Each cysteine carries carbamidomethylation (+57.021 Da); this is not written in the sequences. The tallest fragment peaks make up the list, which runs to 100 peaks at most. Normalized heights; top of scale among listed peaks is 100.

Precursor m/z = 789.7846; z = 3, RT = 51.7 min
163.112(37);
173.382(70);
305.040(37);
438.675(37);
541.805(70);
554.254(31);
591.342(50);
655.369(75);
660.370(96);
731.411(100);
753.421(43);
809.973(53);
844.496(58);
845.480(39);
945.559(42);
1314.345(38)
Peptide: EAQHVPPPLIVAGLTLAGLVTDR (confidence 90%)
PTMs: none
Chemical formula: C107H179N29O31
Monoisotopic mass: 2366.3322 Da
Mass error: -0.1 ppm
Backbone bonds with an ion: 6 of 22
Protein's organism: Ferrimicrobium acidiphilum
Neutral mass: 2366.332 Da
Specificity: one end was not made by the enzyme
Stretches of unproven order: E1-I10, A12-G13, L14-T15, G18-R23
Identified fragments: 731.411 y7; 660.370 y6; 655.369 b13 2+; 541.805 b10 2+; 844.496 y8; 809.973 b16-H2O 2+; 591.342 b11 2+; 753.421 b15-H2O 2+; 845.480 b17-H2O 2+

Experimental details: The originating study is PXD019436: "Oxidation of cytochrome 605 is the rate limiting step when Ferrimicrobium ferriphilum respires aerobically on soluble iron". Origin (species): Ferrimicrobium acidiphilum DSM 19497. The sample: strain: DSM 19497; material: cells. Enzymatic digestion was performed using trypsin. Fragment spectra were generated by HCD and measured on Orbitrap Fusion.